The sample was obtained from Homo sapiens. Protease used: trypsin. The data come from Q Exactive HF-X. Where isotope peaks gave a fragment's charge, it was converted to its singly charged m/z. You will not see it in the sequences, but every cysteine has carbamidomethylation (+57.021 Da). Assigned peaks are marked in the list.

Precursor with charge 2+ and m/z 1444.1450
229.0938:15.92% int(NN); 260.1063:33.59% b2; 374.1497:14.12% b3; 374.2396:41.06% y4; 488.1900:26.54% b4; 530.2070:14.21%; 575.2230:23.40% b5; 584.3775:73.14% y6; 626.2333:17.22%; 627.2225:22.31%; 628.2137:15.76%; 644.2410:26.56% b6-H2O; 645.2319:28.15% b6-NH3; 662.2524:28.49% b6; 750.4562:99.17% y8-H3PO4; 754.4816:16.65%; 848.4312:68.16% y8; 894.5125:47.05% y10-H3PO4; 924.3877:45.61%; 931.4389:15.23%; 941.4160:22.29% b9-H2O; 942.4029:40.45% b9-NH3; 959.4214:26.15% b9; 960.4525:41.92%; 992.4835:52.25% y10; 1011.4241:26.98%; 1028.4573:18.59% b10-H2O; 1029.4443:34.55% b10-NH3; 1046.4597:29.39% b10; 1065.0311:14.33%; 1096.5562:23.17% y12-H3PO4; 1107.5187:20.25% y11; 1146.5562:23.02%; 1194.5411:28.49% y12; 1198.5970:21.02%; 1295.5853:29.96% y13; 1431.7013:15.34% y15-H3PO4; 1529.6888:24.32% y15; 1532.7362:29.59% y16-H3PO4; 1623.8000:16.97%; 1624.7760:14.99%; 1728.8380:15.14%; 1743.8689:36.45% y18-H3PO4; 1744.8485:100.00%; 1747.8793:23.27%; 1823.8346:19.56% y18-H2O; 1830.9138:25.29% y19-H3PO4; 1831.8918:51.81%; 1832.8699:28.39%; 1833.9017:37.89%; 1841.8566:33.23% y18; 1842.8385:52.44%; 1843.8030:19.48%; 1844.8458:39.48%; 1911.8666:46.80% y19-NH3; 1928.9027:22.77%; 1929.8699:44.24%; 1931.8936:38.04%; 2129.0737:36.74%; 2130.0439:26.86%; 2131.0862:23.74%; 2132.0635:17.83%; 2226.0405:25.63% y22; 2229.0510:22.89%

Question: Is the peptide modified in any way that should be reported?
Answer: Yes, specifically phosphorylation on S22.

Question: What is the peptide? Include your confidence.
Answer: MQNNSSPSISPNTSFTSDGSPS[Phospho]PLGGIK
Assignment confidence: very strong

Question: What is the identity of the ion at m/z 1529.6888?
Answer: The annotation at m/z 1529.6888 is y15, which stands for the last 15 residues (SFTSDGSPSPLGGIK), charge 1+.